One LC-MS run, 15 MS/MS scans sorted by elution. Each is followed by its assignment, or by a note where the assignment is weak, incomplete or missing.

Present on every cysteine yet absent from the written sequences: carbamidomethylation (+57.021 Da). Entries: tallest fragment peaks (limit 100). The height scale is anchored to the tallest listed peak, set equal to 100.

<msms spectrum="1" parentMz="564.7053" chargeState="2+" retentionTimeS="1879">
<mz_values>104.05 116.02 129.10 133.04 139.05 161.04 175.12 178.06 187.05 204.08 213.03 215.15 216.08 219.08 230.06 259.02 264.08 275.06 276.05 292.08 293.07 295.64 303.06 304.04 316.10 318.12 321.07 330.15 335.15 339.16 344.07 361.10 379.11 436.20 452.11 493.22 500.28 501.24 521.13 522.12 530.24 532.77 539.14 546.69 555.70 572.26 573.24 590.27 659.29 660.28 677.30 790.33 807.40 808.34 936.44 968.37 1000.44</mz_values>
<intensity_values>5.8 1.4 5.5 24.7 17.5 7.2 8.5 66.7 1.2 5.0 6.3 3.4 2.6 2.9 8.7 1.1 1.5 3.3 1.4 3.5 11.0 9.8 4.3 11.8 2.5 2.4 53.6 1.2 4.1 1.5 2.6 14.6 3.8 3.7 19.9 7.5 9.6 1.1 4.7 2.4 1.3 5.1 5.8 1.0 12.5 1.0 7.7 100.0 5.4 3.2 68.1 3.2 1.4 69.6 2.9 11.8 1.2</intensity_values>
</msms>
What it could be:
1. CCMSPGTCR (confident)
Mods: only the fixed ones; Mass error: -1.8 ppm
Fragment matches: y5 = 590.27, y7 = 808.34, y6 = 677.30, b2 = 321.07, a1 = 133.04, b3 = 452.11, internal-CMS-H2O = 361.10, prec-H2O(2+) = 555.70, y8 = 968.37, a2 = 293.07, y5(2+) = 295.64, y1 = 175.12, y5-NH3 = 573.24, y4 = 493.22, b4 = 539.14, imm M = 104.05, y6-H2O = 659.29, b4-H2O = 521.13, b2-H2O = 303.06, y2 = 335.15, internal-CMS = 379.11, y3 = 436.20, internal-CM = 292.08, y7-H2O = 790.33, y6-NH3 = 660.28, internal-MS = 219.08, y2-NH3 = 318.12, internal-CM-CO = 264.08, y6(2+) = 339.16, y6-H2O(2+) = 330.15, y5-H2O = 572.26

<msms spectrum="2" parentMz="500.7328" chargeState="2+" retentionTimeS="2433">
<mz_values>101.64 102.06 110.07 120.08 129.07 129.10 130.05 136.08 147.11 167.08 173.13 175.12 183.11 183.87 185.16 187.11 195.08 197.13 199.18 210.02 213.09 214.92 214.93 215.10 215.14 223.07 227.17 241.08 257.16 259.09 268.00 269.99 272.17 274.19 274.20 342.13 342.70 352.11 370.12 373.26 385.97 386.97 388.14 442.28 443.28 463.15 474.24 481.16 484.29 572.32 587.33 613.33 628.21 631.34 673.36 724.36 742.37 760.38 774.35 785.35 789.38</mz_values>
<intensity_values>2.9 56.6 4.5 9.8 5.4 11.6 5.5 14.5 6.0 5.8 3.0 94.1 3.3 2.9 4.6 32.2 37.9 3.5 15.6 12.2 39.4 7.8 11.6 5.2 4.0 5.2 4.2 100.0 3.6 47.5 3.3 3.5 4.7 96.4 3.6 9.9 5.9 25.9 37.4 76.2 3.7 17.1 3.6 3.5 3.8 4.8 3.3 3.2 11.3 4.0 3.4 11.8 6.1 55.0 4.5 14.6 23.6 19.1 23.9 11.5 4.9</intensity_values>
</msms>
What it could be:
1. (pyro)-QEEEEVVR (confident)
Mods: cyclisation to pyroglutamate on the N-terminus; Mass error: +0.1 ppm
Fragment matches: b2 = 241.08, y2 = 274.19, y1 = 175.12, y3 = 373.26, imm E = 102.06, y5 = 631.34, internal-EE = 259.09, a2 = 213.09, b3 = 370.12, b3-H2O = 352.11, y6-H2O = 742.37, y6 = 760.38, y5-H2O = 613.33, y4-H2O = 484.29, a3 = 342.13, b5 = 628.21, b2-H2O = 223.07, y2-NH3 = 257.16, internal-EEE = 388.14, b4-H2O = 481.16

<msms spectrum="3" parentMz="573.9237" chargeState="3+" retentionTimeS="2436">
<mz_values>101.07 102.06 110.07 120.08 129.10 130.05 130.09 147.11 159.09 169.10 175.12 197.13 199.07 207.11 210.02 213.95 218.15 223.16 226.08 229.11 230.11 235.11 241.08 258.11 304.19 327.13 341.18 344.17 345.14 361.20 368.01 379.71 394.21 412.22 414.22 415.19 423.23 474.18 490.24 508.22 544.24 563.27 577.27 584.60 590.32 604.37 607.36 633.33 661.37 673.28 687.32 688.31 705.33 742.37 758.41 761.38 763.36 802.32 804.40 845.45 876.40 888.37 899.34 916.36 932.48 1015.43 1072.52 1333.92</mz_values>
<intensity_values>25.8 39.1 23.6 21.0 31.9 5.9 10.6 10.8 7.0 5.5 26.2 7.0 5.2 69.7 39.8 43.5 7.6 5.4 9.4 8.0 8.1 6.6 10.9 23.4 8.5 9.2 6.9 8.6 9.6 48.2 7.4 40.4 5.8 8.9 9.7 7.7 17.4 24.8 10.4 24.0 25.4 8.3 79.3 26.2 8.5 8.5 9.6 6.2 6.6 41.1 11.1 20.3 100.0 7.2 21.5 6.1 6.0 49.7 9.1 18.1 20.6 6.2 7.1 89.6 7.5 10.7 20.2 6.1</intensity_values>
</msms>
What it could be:
1. REEEEENVQSEWR (confident)
Mods: none; Mass error: -0.2 ppm
Fragment matches: y5 = 705.33, b7 = 916.36, y4 = 577.27, b6 = 802.32, y2 = 361.20, b5 = 673.28, imm E = 102.06, y1 = 175.12, imm Q = 101.07, b4 = 544.24, b8(2+) = 508.22, y5-NH3 = 688.31, y5-H2O = 687.32, b8 = 1015.43, y3 = 490.24, internal-QSE = 345.14, internal-QSE-H2O = 327.13, y6 = 804.40, y2-NH3 = 344.17, b3 = 415.19, b7-NH3 = 899.34, imm W = 159.09, a7 = 888.37

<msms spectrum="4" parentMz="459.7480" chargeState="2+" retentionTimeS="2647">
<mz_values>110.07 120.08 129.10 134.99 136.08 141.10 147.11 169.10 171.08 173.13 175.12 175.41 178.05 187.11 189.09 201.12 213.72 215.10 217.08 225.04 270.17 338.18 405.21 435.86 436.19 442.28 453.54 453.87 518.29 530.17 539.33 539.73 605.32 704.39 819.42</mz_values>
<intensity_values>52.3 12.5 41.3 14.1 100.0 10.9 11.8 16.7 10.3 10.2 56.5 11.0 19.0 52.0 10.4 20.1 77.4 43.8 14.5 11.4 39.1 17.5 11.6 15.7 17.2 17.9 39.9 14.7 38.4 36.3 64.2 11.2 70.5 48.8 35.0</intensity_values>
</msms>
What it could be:
1. VDVSLTER (confident)
Mods: none; Mass error: -0.4 ppm
Fragment matches: y5 = 605.32, y1 = 175.12, a2 = 187.11, y6 = 704.39, b2 = 215.10, y4 = 518.29, y7 = 819.42, y3 = 405.21

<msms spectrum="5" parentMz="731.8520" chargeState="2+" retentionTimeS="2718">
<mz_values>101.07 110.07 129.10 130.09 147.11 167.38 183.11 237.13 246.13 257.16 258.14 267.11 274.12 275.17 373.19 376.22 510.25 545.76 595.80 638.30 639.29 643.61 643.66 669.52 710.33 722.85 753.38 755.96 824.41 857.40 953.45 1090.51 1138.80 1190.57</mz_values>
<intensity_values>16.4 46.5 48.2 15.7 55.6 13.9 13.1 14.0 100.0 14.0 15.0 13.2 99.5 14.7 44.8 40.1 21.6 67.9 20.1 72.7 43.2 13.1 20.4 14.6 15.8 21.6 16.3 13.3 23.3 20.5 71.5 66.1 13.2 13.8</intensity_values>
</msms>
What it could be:
1. CLVHEAFTETQK (confident)
Mods: only the fixed ones; Mass error: -1.9 ppm
Fragment matches: a2 = 246.13, b2 = 274.12, y8 = 953.45, y9(2+) = 545.76, y9 = 1090.51, y1 = 147.11, y1-H2O = 129.10, imm H = 110.07, b3 = 373.19, b5 = 639.29, y3 = 376.22, y7 = 824.41, b4 = 510.25, prec-H2O(2+) = 722.85, b7 = 857.40, imm Q = 101.07, y6 = 753.38, b6 = 710.33, y1-NH3 = 130.09, y2-NH3 = 258.14, y2 = 275.17, y2-H2O = 257.16, internal-VH = 237.13, internal-HE = 267.11

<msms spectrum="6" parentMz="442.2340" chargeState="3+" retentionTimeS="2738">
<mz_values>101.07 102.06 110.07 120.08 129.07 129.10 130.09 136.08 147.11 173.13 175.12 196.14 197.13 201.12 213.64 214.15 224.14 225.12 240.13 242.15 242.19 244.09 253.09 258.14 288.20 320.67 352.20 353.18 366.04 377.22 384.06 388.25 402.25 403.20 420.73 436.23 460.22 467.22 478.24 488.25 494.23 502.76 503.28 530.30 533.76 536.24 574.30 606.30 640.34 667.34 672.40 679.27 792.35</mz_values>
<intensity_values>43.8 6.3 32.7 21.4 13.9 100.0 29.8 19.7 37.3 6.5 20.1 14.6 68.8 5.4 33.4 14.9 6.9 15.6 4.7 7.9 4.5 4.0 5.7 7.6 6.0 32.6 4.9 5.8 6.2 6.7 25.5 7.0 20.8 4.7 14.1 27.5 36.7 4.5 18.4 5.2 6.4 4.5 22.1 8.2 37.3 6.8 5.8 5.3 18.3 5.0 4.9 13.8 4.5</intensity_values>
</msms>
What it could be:
1. QLQDSLHDLQK (confident)
Mods: none; Mass error: +1.4 ppm
Fragment matches: y1-H2O = 129.10, a1 = 101.07, y1 = 147.11, y9-NH3(2+) = 533.76, b8-H2O(2+) = 460.22, imm H = 110.07, y5(2+) = 320.67, y1-NH3 = 130.09, prec-H2O(3+) = 436.23, y4 = 503.28, y8(2+) = 478.24, y5 = 640.34, b2-NH3 = 225.12, a2 = 214.15, y7(2+) = 420.73, b2 = 242.15, y2-NH3 = 258.14, y3 = 388.25, b2-H2O = 224.14, y6(2+) = 377.22, internal-SL-CO = 173.13, internal-HDLQ = 494.23, b3-NH3 = 353.18, internal-HD = 253.09, internal-SL = 201.12, b6-H2O = 667.34, b3-H2O = 352.20, b4-H2O = 467.22, internal-QD = 244.09

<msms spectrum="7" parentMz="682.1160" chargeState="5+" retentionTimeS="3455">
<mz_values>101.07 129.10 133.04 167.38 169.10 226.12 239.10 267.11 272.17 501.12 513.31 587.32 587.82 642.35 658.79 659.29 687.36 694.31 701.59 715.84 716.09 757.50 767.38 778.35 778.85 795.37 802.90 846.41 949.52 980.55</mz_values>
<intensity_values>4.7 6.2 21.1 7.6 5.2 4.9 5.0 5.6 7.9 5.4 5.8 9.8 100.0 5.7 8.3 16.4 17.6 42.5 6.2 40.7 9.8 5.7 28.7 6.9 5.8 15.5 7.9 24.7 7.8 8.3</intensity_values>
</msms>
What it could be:
1. EHYLRDDIGCGAPACSACGGAHAGPALELQPR (probable)
Mods: only the fixed ones; Mass error: +1.0 ppm
Fragment matches: b12(2+) = 694.31, y15(2+) = 767.38, y17(2+) = 846.41, imm C(cam) = 133.04, y14(2+) = 687.36, b11(2+) = 658.79, y9 = 980.55, y16(2+) = 802.90, y2 = 272.17, b14(2+) = 778.35, y4 = 513.31, y5 = 642.35, b2 = 267.11, internal-GAP = 226.12, imm Q = 101.07

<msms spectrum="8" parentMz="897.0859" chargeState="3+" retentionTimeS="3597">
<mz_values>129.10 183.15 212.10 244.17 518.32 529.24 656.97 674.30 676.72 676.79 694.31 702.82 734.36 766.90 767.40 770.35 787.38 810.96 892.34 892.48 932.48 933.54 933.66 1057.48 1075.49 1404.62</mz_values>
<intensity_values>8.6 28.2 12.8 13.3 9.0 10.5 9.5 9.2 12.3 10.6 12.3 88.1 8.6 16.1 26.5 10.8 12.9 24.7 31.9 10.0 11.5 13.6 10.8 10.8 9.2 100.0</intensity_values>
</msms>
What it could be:
1. TSEENLLSSNPIPNTDQDSSTTNPK (probable)
Mods: none; Mass error: -0.1 ppm
Fragment matches: y13 = 1404.62, y13(2+) = 702.82, y2 = 244.17, b7 = 787.38, internal-NP = 212.10, b7-NH3 = 770.35, b10-H2O = 1057.48, b6 = 674.30, b10 = 1075.49, y1-H2O = 129.10, y7 = 734.36

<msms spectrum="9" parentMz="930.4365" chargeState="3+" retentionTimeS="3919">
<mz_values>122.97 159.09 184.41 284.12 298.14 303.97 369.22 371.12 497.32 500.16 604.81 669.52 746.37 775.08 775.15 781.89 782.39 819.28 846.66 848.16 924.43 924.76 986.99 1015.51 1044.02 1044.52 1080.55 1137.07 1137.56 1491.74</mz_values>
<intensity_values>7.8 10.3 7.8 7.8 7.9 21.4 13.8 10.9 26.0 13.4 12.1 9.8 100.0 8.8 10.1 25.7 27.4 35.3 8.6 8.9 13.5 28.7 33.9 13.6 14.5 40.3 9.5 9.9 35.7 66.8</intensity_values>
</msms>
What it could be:
1. QGSDEWGGPAELAPGEAGPGWQDKPPR (probable)
Mods: none; Mass error: +1.3 ppm
Fragment matches: y14(2+) = 746.37, y14 = 1491.74, y19(2+) = 986.99, prec-NH3(3+) = 924.76, y15(2+) M+1 = 782.39, y4 = 497.32, y15(2+) = 781.89, y21(2+) = 1044.02, y3 = 369.22, y20(2+) = 1015.51, prec-H2O(3+) = 924.43, b5-NH3 = 500.16, y11(2+) = 604.81, b4-NH3 = 371.12, imm W = 159.09, y22(2+) = 1137.07, y9 = 1080.55, internal-PAE = 298.14, internal-PGE = 284.12

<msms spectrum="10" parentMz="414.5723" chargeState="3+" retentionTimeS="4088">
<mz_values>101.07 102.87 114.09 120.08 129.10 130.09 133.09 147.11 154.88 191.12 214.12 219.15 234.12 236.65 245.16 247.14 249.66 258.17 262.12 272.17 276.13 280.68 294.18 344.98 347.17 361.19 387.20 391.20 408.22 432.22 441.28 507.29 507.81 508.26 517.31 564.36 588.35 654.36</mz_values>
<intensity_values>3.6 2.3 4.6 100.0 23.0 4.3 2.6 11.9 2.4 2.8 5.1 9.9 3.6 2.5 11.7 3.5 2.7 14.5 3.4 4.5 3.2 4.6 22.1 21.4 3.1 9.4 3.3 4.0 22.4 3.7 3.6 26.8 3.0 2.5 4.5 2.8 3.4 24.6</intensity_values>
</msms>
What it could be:
1. LKQFAFVNFK (confident)
Mods: none; Mass error: -1.4 ppm
Fragment matches: imm F = 120.08, y4 = 507.29, y5 = 654.36, y1-H2O = 129.10, y3 = 408.22, y2 = 294.18, y1 = 147.11, internal-FV-CO = 219.15, internal-FVN = 361.19, internal-VN = 214.12, b4 = 517.31, y1-NH3 = 130.09, y3-NH3 = 391.20, internal-AFVN = 432.22, internal-NF-CO = 234.12, imm Q = 101.07, internal-FV = 247.14, internal-NF = 262.12, b5 = 588.35, internal-QF = 276.13, internal-QFA = 347.17, internal-FVNF = 508.26

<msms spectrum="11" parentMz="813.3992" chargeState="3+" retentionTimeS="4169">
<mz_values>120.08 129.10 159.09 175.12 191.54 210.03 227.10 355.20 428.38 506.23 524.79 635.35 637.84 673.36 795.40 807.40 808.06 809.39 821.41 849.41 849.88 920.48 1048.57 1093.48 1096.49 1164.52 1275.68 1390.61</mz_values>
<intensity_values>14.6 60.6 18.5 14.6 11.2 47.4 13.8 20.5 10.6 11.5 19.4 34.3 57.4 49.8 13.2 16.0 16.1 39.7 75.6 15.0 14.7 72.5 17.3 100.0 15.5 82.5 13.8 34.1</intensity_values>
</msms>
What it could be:
1. GRYEITEEDAPEKVADEIAFR (probable)
Mods: none; Mass error: -0.1 ppm
Fragment matches: b9 = 1093.48, b10 = 1164.52, y7 = 821.41, y8 = 920.48, y11(2+) = 637.84, y12(2+) = 673.36, b14(2+) = 809.39, y5 = 635.35, b12 = 1390.61, internal-PEK = 355.20, y9(2+) = 524.79, y9 = 1048.57, prec-H2O(3+) = 807.40, b7 = 849.41, imm F = 120.08, y1 = 175.12, internal-PE = 227.10, y14(2+) = 795.40, b4 = 506.23

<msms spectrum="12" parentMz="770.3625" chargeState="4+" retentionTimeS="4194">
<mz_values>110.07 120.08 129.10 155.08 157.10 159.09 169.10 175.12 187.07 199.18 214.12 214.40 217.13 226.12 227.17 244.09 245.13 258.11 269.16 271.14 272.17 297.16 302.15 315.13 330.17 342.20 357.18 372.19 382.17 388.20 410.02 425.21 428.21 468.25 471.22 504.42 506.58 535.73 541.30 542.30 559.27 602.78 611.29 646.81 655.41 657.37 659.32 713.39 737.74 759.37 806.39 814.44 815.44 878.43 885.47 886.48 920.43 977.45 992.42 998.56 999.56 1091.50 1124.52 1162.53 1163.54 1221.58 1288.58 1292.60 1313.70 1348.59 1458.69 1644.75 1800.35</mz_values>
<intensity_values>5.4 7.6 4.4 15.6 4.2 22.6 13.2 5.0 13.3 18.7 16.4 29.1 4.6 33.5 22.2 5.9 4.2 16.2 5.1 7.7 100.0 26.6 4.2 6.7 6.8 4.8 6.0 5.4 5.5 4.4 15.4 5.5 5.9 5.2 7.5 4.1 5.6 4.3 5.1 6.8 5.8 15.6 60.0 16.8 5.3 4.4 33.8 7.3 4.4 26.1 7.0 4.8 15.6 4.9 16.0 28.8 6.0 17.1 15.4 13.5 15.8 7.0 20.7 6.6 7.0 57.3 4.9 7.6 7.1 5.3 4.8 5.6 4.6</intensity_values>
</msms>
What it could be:
1. GGVGEAVEEEHPGALEPGAAPFGNFPHYSR (probable)
Mods: none; Mass error: -1.9 ppm
Fragment matches: y10(2+) = 611.29, y10 = 1221.58, y5 = 659.32, internal-PGA = 226.12, internal-PGAA = 297.16, y14(2+) = 759.37, y9 = 1124.52, y8 = 977.45, y11(2+) = 646.81, b3 = 214.12, internal-GEA = 258.11, y10-NH3(2+) = 602.78, b4 = 271.14, imm F = 120.08, y11 = 1292.60, b6 = 471.22, y6 = 806.39, y5(2+) = 330.17, y7 = 920.43, internal-VGEA = 357.18, y14(3+) = 506.58, y3 = 425.21, b5-H2O = 382.17, imm H = 110.07, internal-PGALE = 468.25, y1 = 175.12, y2-NH3 = 245.13, internal-PFG = 302.15
Likely interfering peptide: LLDAQLATGGIVDPR (2+, m/z 769.93): b2 = 227.17, y2 = 272.17, b3 = 342.20, b5 = 541.30, y7 = 713.39, y8 = 814.44, y10 = 998.56

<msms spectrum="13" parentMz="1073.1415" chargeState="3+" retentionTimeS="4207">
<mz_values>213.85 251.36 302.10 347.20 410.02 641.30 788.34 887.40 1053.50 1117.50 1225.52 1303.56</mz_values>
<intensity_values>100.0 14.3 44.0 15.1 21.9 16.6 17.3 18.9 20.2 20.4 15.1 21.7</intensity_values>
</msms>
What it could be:
1. GEDLQSSDPAIESTQNNQWTEVM(ox)FM(ox)ATR (probable)
Mods: oxidation on M23 and oxidation on M25; Mass error: +1.6 ppm
Fragment matches: b3 = 302.10, y10 = 1303.56, y9 = 1117.50, y9-CH4SO = 1053.50, y7 = 887.40, y6 = 788.34, y5 = 641.30, b12-NH3 = 1225.52, y3 = 347.20

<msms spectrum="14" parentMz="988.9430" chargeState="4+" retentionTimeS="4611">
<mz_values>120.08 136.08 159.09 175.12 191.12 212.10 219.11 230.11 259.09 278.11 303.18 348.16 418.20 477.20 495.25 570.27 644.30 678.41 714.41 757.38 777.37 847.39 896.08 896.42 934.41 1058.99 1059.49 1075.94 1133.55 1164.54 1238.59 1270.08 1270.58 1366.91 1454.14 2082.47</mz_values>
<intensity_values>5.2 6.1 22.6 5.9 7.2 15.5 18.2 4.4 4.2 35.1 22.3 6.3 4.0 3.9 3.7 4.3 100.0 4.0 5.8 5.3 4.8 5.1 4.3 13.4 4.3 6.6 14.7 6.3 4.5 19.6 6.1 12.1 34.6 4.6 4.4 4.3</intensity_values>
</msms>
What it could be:
1. AFEETQIDIPGGGSHGGSSMSLWEVM(ox)QSNM(ox)IPEDQR (possible)
2. AFEETQIDIPGGGSHGGSSM(ox)SLWEVM(ox)QSNMIPEDQR (unlikely)
3. AFEETQIDIPGGGSHGGSSM(ox)SLWEVMQSNM(ox)IPEDQR (unlikely)
Too few site-determining ions to place the modification firmly.
Fragment matches (first sequence): y5 = 644.30, imm W = 159.09, y2 = 303.18, b2 = 219.11, internal-PGG = 212.10, a2 = 191.12, b3 = 348.16, y1 = 175.12, y6 = 757.38, imm F = 120.08, internal-TQ = 230.11, b8 = 934.41, internal-EE = 259.09, y3 = 418.20, b4 = 477.20

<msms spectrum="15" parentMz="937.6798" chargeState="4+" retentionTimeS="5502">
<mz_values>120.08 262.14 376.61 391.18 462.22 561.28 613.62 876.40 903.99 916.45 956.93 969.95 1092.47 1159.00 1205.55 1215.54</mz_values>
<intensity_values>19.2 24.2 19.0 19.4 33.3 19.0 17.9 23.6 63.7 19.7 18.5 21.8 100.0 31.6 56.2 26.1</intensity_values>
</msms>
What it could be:
1. FSAYGWCPLGPQCPQSHDIDLIIDTDEAVAEDK (probable)
Mods: only the fixed ones; Mass error: +0.9 ppm
Fragment matches: y10 = 1092.47, y11 = 1205.55, y4 = 462.22, b20(2+) = 1159.00, b21(2+) = 1215.54, y2 = 262.14, y8 = 876.40, y3 = 391.18, imm F = 120.08, y5 = 561.28

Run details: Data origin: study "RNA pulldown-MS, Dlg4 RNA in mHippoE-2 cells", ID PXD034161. Sampled organism(s): Mus musculus. Conditions of this sample: strain: mHippoE-2; material: hippocampal cell line lysate; extract: RNA pulldown, streptavidin-agarose, biotin elution. Proteolysis was carried out with trypsin. Acquisition instrument: Q Exactive HF.